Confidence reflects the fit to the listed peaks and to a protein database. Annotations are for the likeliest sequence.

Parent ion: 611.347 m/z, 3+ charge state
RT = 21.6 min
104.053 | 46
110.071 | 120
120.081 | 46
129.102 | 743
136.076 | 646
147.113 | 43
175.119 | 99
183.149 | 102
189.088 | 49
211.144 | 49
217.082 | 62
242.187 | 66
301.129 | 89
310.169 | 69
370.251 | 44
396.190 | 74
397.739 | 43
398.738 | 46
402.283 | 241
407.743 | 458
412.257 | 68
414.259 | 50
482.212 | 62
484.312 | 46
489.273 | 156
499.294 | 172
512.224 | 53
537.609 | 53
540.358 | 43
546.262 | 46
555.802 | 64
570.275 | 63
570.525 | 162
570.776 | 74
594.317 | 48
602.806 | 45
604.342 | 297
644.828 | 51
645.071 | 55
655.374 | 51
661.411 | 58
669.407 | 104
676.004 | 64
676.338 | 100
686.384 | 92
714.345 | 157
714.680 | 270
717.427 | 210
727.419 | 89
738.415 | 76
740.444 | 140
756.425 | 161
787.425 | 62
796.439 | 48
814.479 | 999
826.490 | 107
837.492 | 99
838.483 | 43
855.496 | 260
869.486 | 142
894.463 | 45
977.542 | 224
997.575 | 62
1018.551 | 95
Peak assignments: [(147.113, "y1 +K"), (402.283, "y3 +VR"), (604.342, "y5 +SD"), (717.427, "y6 +L"), (814.479, "y7 +P"), (407.743, "y7(2+)"), (977.542, "y8 +Y"), (489.273, "y8(2+)"), (242.187, "b2 +LK"), (370.251, "b3 +Q"), (540.358, "b5 +AV"), (655.374, "b6 +D"), (756.425, "b7 +T"), (855.496, "b8 +V"), (1018.551, "b9 +Y"), (129.102, "y1-H2O"), (499.294, "y4-H2O"), (398.738, "y7-H2O(2+)"), (787.425, "y14-NH3(2+)"), (738.415, "b7-H2O"), (837.492, "b8-H2O"), (183.149, "PL-CO internal"), (189.088, "DT-CO internal"), (211.144, "PL internal"), (217.082, "DT internal"), (136.076, "imm(Y)")]
Candidate: LKQAVDTVYPLSDVRK
Confidence: secure, 99%
Modified residues: none
Monoisotopic mass: 1831.0203 Da
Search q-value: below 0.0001
Protein match: enoyl-[acyl-carrier-protein] reductase (Amuc_1190, B2URD0)
Protein positions: 297-312
Protein's organism: Akkermansia muciniphila
Neutral mass: 1831.019 Da
Order taken from the database: L1-K2, A4-V5, S12-D13, V14-R15

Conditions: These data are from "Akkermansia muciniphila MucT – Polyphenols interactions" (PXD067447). The specimen is from Akkermansia muciniphila ATCC BAA-835. Sample details: strain: MucT (ATCC BAA-835); material: cells; medium: basal medium; treatment: vehicle control; time: 21 h. Digestion was done with trypsin. Recorded with HCD fragmentation (instrument: Orbitrap Exploris 480).